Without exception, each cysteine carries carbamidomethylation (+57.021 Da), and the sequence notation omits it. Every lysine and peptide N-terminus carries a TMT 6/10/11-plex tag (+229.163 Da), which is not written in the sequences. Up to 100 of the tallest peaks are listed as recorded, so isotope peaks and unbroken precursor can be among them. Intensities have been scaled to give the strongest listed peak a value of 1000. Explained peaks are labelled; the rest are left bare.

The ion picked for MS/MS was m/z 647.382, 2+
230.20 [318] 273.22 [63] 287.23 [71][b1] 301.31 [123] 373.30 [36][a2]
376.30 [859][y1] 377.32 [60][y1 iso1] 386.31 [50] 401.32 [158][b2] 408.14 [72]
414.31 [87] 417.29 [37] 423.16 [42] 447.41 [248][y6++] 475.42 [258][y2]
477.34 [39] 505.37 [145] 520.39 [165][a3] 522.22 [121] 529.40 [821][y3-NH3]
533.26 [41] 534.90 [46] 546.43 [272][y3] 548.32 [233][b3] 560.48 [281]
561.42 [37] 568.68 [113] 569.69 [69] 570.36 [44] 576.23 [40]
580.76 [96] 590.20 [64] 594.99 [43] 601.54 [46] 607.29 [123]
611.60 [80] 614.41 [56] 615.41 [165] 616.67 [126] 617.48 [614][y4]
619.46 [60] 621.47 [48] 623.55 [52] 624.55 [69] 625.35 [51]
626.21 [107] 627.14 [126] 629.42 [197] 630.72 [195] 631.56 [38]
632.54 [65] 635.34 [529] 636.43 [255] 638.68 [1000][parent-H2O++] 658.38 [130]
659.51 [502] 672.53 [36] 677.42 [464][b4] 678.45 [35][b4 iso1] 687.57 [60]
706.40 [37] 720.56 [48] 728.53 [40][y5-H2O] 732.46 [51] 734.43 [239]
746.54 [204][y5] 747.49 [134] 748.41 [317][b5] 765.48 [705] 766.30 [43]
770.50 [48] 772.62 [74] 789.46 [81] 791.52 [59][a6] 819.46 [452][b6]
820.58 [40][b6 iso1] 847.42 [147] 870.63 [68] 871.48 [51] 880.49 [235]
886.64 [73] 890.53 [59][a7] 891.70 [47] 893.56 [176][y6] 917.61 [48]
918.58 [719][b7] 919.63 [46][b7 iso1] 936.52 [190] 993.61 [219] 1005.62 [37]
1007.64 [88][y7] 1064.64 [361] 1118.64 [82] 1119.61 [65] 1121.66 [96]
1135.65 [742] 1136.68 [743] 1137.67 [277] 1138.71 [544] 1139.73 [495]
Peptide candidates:
* GNFEAAVK: 0.99
Modified residues: only the fixed ones
Elemental formula: C53[13C]8H98N12[15N]2O16
Explained intensity: 40%
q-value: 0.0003
Source protein: Cyclin-F (CCNF, P41002)
Location: 98-105
Precursor neutral mass: 1292.749 Da
Stretches of unproven order: none

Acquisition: The sample originates from Homo sapiens. Sample conditions: run type: fraction series; strain: Jurkat; material: cells; health: T-cell acute lymphoblastic leukemia cell line; time: 4 hours; tmt channels: vehicle (DMSO) x3, ALV1 1 µM, ALV2 1 µM; fraction: 22. Protease: trypsin. MS/MS on Orbitrap Fusion Lumos, fragmentation by CID. Fragment masses are of low resolution, good to about 0.5 m/z.